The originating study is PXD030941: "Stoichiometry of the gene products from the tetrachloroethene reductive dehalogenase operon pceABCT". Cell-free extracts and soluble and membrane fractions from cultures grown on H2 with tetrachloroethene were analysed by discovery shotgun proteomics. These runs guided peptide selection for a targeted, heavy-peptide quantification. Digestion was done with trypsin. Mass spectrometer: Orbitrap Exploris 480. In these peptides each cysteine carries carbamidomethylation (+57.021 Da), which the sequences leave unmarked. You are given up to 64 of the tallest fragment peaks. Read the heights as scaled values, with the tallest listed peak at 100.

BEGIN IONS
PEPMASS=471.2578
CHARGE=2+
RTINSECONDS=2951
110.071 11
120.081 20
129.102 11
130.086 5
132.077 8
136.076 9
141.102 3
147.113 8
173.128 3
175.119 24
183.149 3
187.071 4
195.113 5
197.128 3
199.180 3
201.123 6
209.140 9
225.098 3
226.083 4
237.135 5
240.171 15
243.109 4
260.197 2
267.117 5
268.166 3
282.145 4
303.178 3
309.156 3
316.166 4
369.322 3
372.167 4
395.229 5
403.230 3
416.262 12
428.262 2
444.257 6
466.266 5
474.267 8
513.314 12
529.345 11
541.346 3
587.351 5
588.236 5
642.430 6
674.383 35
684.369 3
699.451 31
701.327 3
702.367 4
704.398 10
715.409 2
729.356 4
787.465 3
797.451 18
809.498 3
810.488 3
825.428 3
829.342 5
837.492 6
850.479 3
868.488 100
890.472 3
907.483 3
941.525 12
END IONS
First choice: GEEIPLGAR [90%]
Mods: none | Theoretical neutral mass: 940.4978 Da | Backbone bonds with an ion: 5 of 8 | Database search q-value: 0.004 | Observed mass: 940.501 Da
Assignments:
mz,ion
175.119,y1
303.178,y3
416.262,y4
513.314,y5
187.071,b2